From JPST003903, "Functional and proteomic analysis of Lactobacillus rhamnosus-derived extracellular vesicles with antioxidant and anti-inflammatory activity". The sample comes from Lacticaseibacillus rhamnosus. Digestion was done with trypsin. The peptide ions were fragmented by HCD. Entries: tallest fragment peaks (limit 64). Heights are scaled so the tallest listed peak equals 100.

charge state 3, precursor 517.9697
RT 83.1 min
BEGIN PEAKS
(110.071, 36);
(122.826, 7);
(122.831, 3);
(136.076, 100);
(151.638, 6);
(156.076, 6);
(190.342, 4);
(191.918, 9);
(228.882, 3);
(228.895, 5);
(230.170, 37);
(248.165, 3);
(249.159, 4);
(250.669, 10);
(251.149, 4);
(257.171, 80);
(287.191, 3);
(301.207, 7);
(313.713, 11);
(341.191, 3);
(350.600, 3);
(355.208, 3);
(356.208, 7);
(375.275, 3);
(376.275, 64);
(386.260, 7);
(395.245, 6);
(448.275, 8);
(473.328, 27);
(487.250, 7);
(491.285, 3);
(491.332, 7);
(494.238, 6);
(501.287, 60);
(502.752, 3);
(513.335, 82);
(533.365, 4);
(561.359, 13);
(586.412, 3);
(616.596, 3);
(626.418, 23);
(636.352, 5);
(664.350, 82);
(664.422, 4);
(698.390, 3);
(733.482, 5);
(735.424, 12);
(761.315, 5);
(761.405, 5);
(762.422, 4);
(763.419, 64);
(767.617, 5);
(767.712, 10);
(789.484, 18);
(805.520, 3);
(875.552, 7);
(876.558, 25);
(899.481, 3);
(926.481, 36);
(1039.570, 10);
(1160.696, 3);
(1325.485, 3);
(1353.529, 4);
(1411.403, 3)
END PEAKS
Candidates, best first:
* [+229.1629]-GVDYVYLHK[+229.1629] (confidence 0.99)
PTMs: a TMT 6/10/11-plex tag on the N-terminus and a TMT 6/10/11-plex tag on K9; Theoretical neutral mass: 1550.8863 Da; Error: +0.7 ppm; Bonds covered: 8 of 8; Protein: Glycine--tRNA ligase beta subunit (glyS, A0AAP8LWQ1); Location: 111-119; Species: Lacticaseibacillus rhamnosus; Observed mass: 1550.887 Da
Annotated peaks:
- immonium H, 110.071
- immonium Y, 136.076
- whole tag, 230.170
- internal LH, 251.149
- y2++, 257.171
- b1, 287.191
- y3++, 313.713
- y1, 376.275
- b2, 386.260
- y4++, 395.245
- b3, 501.287
- y2, 513.335
- y3, 626.418
- a4, 636.352
- b4, 664.350
- a5, 735.424
- b5, 763.419
- y4, 789.484
- b6, 926.481
- b7, 1039.570